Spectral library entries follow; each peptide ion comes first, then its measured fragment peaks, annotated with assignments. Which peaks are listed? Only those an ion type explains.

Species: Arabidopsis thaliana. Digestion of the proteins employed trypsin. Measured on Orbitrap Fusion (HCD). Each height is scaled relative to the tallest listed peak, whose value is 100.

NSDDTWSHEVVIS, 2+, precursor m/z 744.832
(106.050, 5) = y(1)
(110.071, 5) = imm(H)
(159.092, 9) = imm(W)
(174.087, 15) = a(2)
(185.165, 21) = int VI-CO
(202.082, 18) = b(2)
(213.160, 18) = int VI
(219.134, 37) = y(2)
(354.140, 8) = int SHE
(453.209, 12) = int SHEV
(527.697, 12) = b(9)-H2O++
(536.703, 21) = b(9)++
(577.233, 9) = b(10)-H2O++
(586.233, 8) = b(10)++
(943.366, 10) = b(8)
(1054.381, 6) = b(9)-H2O
(1055.363, 10) = b(9)-NH3
(1072.399, 68) = b(9)
(1143.468, 10) = a(10)
(1153.446, 11) = b(10)-H2O
(1154.439, 17) = b(10)-NH3
(1171.465, 100) = b(10)
(1253.513, 9) = b(11)-NH3
(1270.538, 78) = b(11)
Match confidence: confident